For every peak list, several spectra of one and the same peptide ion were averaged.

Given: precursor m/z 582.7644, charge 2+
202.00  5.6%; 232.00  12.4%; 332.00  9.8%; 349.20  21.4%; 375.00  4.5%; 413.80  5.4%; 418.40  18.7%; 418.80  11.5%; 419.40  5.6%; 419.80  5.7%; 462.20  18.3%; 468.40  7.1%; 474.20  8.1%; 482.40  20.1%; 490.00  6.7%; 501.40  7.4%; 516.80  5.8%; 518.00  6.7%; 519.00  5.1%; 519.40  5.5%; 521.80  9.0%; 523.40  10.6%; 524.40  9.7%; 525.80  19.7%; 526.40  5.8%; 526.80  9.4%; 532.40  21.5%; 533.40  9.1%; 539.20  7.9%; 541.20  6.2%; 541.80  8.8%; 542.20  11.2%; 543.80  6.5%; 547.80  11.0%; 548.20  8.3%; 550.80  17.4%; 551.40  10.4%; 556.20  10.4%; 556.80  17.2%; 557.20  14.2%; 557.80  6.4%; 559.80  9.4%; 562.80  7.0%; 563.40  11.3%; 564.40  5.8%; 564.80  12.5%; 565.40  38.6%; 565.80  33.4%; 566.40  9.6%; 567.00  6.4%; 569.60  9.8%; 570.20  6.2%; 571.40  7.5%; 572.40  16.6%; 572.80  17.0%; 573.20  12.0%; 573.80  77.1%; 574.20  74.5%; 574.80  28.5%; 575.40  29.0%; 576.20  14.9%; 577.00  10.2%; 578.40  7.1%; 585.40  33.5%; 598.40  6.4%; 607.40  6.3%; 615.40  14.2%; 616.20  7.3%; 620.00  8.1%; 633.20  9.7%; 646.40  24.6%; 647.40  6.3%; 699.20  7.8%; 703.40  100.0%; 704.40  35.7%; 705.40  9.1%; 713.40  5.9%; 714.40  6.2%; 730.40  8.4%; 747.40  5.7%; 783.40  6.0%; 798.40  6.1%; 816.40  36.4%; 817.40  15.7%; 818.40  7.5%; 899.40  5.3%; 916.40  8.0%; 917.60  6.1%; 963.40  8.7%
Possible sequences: {"NSM[+15.9949]IGNNWGR": 0.99}
Formula: C47H73N17O16S
Intensity explained: 39%
Bonds covered: 7 of 9
Order not fixed by the main ion series: W8-R10
Identified fragments: y3 at 418.40, y4 at 532.40, y5 at 646.40, y6 at 703.40, y7 at 816.40, y8 at 963.40, y8^2 at 482.40, y9^2 at 525.80, b3 at 349.20, b4 at 462.20, b5 at 519.40, b6 at 633.20, b7 at 747.40, b5-18 at 501.40, b6-18 at 615.40, b7-17 at 730.40, b8-17 at 916.40, precursor-18^2 at 573.80, y4 isotope at 533.40, y5 isotope at 647.40, y6 isotope at 704.40, y7 isotope at 817.40

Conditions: In terms of species, the sample is from Danio rerio. Fragmentation method: CID. Fragment tolerance: 0.5 m/z.